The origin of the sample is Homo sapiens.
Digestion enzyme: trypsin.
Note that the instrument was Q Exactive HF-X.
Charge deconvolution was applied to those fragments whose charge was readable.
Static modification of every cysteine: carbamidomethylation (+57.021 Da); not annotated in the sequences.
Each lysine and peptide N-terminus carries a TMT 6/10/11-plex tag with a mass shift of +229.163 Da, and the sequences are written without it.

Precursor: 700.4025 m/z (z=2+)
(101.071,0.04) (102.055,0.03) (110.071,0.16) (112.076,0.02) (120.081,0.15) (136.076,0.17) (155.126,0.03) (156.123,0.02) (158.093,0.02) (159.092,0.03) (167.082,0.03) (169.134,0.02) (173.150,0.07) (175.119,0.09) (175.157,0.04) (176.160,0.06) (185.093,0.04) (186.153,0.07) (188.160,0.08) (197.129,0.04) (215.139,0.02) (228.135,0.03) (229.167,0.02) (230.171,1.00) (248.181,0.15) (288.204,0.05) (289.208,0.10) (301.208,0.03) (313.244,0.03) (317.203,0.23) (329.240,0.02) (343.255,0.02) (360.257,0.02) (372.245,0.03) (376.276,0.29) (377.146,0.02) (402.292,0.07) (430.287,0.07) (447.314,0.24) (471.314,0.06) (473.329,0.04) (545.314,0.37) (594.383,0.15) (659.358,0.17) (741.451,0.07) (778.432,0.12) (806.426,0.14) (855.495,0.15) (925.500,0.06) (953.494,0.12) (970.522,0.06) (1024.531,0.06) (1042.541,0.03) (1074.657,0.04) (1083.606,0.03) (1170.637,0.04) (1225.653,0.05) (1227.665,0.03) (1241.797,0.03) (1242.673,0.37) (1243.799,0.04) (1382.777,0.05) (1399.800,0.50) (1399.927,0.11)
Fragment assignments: 120.08 imm. F, 230.17 whole tag, 289.21 a(1), 317.20 b(1), 376.28 y(1), 377.15 internal DNF, 402.29 a(2), 430.29 b(2), 447.31 y(2), 545.31 b(3), 594.38 y(3), 659.36 b(4), 741.45 y(4), 778.43 a(5), 806.43 b(5), 855.50 y(5), 925.50 a(6), 953.49 b(6), 970.52 y(6), 1024.53 b(7), 1083.61 y(7), 1399.80 parent
Call: SLDNFFAK (99%)
Chemical formula: C60[13C]8H104N12[15N]2O17
Calculated mass: 1398.7913 Da
Precursor mass error: -0.6 ppm
Share of listed intensity explained: 64%
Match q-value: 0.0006
Protein match: Protein CDV3 homolog (CDV3, Q9UKY7)
Taxon: Homo sapiens
Neutral mass: 1398.790 Da